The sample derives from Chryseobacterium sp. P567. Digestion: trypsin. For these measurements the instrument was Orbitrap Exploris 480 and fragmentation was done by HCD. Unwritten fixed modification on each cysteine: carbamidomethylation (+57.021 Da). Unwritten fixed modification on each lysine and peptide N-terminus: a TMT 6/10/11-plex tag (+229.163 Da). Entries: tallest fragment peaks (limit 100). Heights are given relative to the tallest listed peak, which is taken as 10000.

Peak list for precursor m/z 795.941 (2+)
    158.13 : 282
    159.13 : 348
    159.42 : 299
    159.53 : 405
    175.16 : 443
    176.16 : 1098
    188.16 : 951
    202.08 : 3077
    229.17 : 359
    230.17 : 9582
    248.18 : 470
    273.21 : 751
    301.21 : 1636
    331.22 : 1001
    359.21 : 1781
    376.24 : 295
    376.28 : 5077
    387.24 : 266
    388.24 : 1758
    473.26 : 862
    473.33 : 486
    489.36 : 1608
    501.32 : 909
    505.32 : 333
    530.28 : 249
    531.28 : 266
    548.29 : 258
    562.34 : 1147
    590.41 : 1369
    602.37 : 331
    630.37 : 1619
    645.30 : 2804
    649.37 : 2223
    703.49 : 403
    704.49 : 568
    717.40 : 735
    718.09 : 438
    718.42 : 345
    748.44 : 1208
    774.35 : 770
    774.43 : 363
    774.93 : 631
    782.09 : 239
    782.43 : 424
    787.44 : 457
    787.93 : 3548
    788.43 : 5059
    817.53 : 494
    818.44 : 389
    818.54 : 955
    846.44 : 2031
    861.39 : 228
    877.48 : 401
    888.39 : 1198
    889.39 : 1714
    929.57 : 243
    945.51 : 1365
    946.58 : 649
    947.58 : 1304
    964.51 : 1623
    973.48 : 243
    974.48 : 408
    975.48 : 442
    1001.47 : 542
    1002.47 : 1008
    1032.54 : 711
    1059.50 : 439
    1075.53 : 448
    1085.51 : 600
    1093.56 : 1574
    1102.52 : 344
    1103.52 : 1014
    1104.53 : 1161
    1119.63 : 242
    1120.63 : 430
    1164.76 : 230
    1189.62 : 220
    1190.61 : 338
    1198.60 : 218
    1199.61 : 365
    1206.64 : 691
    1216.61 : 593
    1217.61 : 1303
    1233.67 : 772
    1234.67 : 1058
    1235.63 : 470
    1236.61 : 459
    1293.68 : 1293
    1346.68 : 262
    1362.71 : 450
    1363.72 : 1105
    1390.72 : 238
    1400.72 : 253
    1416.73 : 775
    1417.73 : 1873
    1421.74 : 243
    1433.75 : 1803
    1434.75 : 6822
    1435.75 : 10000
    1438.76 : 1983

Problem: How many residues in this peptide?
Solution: 10 residues.

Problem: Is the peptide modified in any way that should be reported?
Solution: Negative.

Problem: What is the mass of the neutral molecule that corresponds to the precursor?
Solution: In daltons, 1589.867, from (m/z − 1.00728) × 2.

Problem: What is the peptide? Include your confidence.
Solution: ENGDENLTLK (0.99)

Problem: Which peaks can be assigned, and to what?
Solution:
230.17 tag ion
331.22 a1+
359.21 b1+
376.28 y1+
473.26 b2+
489.36 y2+
530.28 b3+
590.41 y3+
645.30 b4+
703.49 y4+
774.35 b5+
817.53 y5+
888.39 b6+
946.58 y6+
973.48 a7+
1001.47 b7+
1102.52 b8+

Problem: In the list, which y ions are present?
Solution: y1, y2, y3, y4, y5 and y6.